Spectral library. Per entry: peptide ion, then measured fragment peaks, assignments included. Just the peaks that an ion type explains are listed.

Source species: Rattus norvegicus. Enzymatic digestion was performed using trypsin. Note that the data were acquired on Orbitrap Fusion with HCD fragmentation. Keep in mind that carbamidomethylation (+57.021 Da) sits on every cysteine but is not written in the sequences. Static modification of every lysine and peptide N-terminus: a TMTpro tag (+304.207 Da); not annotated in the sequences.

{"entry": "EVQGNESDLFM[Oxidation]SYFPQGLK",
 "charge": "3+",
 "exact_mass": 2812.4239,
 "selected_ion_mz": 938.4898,
 "data": [[120.08,28,"imm. F"],[136.08,6,"imm. Y"],[226.12,18,"internal PQ"],[283.14,12,"internal PQG"],[301.11,6,"internal GNE"],[305.21,26,"intact tag"],[415.26,10,"y(5)-NH3++"],[423.77,13,"y(5)++"],[434.26,45,"b(1)"],[451.32,100,"y(1)"],[515.32,6,"b(2)-H2O"],[533.33,30,"b(2)"],[564.40,22,"y(2)"],[621.43,47,"y(3)"],[661.38,37,"b(3)"],[718.41,10,"b(4)"],[732.46,13,"y(4)-NH3"],[749.48,6,"y(4)"],[832.45,18,"b(5)"],[846.54,57,"y(5)"],[961.49,12,"b(6)"],[993.60,8,"y(6)"],[1048.52,6,"b(7)"],[1146.53,9,"b(8)-NH3"],[1163.55,31,"b(8)"],[1276.63,10,"b(9)"],[1423.70,6,"b(10)"]]}
Estimated probability: 0.90

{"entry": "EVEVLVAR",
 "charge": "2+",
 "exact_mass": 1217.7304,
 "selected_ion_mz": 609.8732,
 "data": [[157.11,5,"y(1)-H2O"],[158.09,29,"y(1)-NH3"],[171.11,5,"internal VA"],[175.12,100,"y(1)"],[185.17,6,"internal VL-CO"],[213.16,9,"internal VL"],[229.12,21,"internal VE"],[229.13,25,"y(2)-NH3"],[246.16,18,"y(2)"],[305.21,5,"intact tag"],[312.23,4,"internal VLV"],[328.19,18,"internal VEV"],[328.20,10,"y(3)-NH3"],[342.20,7,"internal EVL"],[345.22,11,"y(3)"],[406.26,9,"a(1)"],[434.26,34,"b(1)"],[441.27,10,"internal VEVL"],[458.31,13,"y(4)"],[505.33,5,"a(2)"],[533.33,23,"b(2)"],[557.38,60,"y(5)"],[634.37,6,"a(3)"],[662.37,75,"b(3)"],[686.42,8,"y(6)"],[733.44,7,"a(4)"],[761.44,83,"b(4)"],[785.49,48,"y(7)"],[846.52,3,"a(5)"],[874.52,39,"b(5)"],[973.59,6,"b(6)"]]}
Estimated probability: 0.99

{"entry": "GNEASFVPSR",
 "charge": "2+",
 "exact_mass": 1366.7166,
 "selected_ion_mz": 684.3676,
 "data": [[120.08,42,"imm. F"],[158.09,19,"y(1)-NH3"],[175.12,100,"y(1)"],[245.12,21,"y(2)-NH3"],[305.21,66,"intact tag"],[342.18,62,"y(3)-NH3"],[359.20,65,"y(3)"],[458.27,17,"y(4)"],[476.28,20,"b(2)"],[605.32,29,"b(3)"],[745.38,33,"b(5)-H2O"],[763.39,29,"b(5)"],[763.41,35,"y(7)"],[892.45,25,"y(8)"],[910.46,33,"b(6)"],[1009.53,17,"b(7)"]]}
Estimated probability: 0.99

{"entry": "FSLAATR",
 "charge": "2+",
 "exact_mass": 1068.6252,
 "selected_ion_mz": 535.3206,
 "data": [[120.08,13,"imm. F"],[158.09,30,"y(1)-NH3"],[175.12,100,"y(1)"],[259.14,19,"y(2)-NH3"],[272.16,11,"internal SLA"],[276.17,11,"y(2)"],[305.21,19,"intact tag"],[330.18,9,"y(3)-NH3"],[347.20,10,"y(3)"],[401.22,9,"y(4)-NH3"],[418.24,15,"y(4)"],[424.29,13,"a(1)"],[452.28,18,"b(1)"],[511.32,6,"a(2)"],[521.31,13,"b(2)-H2O"],[531.33,11,"y(5)"],[539.32,40,"b(2)"],[618.36,13,"y(6)"],[624.40,10,"a(3)"],[634.39,8,"b(3)-H2O"],[652.40,42,"b(3)"],[723.44,37,"b(4)"],[794.47,17,"b(5)"]]}
Estimated probability: 0.99